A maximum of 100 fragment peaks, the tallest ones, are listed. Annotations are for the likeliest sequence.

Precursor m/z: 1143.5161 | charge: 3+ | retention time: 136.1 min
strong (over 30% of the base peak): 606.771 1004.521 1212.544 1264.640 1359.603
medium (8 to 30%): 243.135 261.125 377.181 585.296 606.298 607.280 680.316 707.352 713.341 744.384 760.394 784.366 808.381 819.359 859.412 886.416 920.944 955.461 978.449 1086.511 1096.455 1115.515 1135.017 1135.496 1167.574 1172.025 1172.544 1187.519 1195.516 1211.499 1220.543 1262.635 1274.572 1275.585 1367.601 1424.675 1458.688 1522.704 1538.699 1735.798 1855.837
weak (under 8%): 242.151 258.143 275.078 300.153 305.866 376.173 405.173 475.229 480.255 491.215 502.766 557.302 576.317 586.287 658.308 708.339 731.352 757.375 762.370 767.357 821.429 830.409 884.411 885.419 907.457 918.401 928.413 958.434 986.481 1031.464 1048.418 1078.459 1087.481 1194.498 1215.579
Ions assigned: 480.255 y4 | 808.381 y7 +DNV | 955.461 y8 +F | 1115.515 y9 +C[+57.0215] | 1212.544 y10 +P | 606.771 y10++ | 1359.603 y11 +F | 680.316 y11++ | 1458.688 y12 +V | 1735.798 y14 +NY | 261.125 b2 +IM[+15.9949] | 491.215 b4 +TE | 760.394 b7 +LGV | 1087.481 b10 +DPD | 1215.579 b11 +Q | 1195.516 y10-NH3 | 1220.543 y20-NH3++ | 586.287 b5-H2O | 258.143 VAS internal | 300.153 ELG internal | 377.181 YVN internal
Likeliest peptide: IM[+15.9949]TELGVDPDQDTYVNYVFPC[+57.0215]FDNVASFR (probable, 90%)
Modifications: oxidation on M2 and carbamidomethylation on C21 | Chemical formula: C153H222N36O50S2 | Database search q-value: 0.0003 | From protein: Leucine-rich PPR motif-containing protein, mitochondrial (Lrpprc, G3GV47) | Position in protein: 463-491 | Organism: Cricetulus griseus | Precursor neutral mass: 3427.526 Da

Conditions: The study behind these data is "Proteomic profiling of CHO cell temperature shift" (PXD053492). The sample was taken from Cricetulus griseus. The study asks how lowering culture temperature changes the proteome of a monoclonal antibody-producing CHO-K1 cell line. Shake-flask cultures were grown at 37 °C, and after 48 h some flasks were shifted to 31 °C while the others stayed at 37 °C. Cells were sampled for label-free LC-MS/MS proteomics. Digestion: trypsin. Note that the data were acquired on Orbitrap Eclipse with HCD fragmentation.